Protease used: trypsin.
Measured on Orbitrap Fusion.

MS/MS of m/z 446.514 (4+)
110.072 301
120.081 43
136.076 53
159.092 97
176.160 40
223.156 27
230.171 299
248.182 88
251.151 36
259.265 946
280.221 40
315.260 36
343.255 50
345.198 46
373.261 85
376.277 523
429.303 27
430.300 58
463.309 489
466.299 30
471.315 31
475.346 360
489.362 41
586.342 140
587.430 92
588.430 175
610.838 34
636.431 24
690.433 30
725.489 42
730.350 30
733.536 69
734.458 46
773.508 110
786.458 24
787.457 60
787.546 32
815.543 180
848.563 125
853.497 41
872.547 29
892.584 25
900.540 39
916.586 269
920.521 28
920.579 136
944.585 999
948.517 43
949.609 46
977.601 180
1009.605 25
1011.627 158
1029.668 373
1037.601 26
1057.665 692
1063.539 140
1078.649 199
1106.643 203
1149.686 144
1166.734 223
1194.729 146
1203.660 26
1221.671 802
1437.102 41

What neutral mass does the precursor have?
A neutral mass of 1782.027 Da follows from (m/z − 1.00728) × 4.

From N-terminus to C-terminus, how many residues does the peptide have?
The peptide has 9 residues.

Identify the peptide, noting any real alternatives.
(tmt)-K(tmt)WFGEDVSK(tmt) 99%

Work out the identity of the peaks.
120.081 immonium F, 159.092 immonium W, 223.156 y2-18(2+), 230.171 intact tag, 376.277 y1, 463.309 y2, 587.430 b1, 773.508 b2, 892.584 a3, 920.579 b3, 949.609 a4, 977.601 b4, 1078.649 a5, 1106.643 b5, 1203.660 b6-18, 1221.671 b6

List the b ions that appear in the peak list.
b1, b2, b3, b4, b5 and b6.

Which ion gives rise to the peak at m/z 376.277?
That peak, m/z 376.277, is y1: the last residue (K), charge 1+.

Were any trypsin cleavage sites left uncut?
Number missed: 1, directly after K1.